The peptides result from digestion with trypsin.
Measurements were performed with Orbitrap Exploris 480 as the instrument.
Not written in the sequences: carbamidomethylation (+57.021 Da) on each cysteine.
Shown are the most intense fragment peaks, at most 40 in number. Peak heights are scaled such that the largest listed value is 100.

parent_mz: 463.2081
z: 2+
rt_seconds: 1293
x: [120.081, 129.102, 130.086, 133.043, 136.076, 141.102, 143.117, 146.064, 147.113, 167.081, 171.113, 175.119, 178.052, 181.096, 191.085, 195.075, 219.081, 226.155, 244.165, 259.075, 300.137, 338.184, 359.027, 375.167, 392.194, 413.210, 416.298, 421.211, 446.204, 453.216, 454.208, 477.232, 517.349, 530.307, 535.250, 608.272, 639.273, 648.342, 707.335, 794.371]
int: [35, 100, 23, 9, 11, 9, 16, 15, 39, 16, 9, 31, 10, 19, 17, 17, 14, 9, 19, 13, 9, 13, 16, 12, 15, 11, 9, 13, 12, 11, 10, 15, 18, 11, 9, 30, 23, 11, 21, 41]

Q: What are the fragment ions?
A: y1 +K = 147.113, y4 +NSE = 477.232, y5 +M = 608.272, y6 +V = 707.335, y7 +S = 794.371, b2 +MS = 219.081, y1-H2O = 129.102, y1-NH3 = 130.086, b3-H2O = 300.137, a2 = 191.085, precursor-H2O++ = 454.208

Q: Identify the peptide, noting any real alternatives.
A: MSVMNSEK
How sure: 0.99
Next best: n/a

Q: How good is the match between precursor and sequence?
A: The deviation from the calculated m/z of 463.2095 is -3.1 ppm.

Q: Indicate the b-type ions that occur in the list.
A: b2.